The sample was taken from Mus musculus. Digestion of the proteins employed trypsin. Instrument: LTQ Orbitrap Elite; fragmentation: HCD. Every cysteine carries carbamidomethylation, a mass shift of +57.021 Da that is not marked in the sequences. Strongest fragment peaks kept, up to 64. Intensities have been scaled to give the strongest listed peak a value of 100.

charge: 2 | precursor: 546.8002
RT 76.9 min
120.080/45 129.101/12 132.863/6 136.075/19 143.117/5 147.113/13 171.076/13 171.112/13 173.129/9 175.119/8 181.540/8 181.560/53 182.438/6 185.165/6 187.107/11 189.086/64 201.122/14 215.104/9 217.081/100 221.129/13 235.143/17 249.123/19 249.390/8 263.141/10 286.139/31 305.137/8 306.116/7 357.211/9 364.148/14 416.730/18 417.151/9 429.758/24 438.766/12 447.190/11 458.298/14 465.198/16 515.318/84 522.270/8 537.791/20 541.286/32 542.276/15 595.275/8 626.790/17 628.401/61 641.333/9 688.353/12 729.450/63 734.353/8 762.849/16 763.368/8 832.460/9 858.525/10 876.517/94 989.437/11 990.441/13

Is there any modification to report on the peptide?
No, there is none to report.

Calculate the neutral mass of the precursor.
1091.586 Da, calculated as (m/z − 1.00728) × 2.

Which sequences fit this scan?
SEFTLGPTIK
Reliability: firm, 99%

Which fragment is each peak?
{"147.113": "y1 +K", "458.298": "y4 +PTI", "515.318": "y5 +G", "628.401": "y6 +L", "729.450": "y7 +T", "876.517": "y8 +F", "438.766": "y8^2", "217.081": "b2 +SE", "364.148": "b3 +F", "465.198": "b4 +T", "129.101": "y1-H2O", "429.758": "y8-H2O^2", "447.190": "b4-H2O", "189.086": "a2", "537.791": "p-H2O^2", "143.117": "int. LG-CO", "171.112": "int. LG", "221.129": "int. FT-CO", "249.123": "int. FT", "120.080": "imm F"}

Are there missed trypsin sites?
None present.

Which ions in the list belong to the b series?
b2, b3 and b4.

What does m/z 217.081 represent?
The annotation at m/z 217.081 is b2, which stands for the first 2 residues (SE), charge 1+.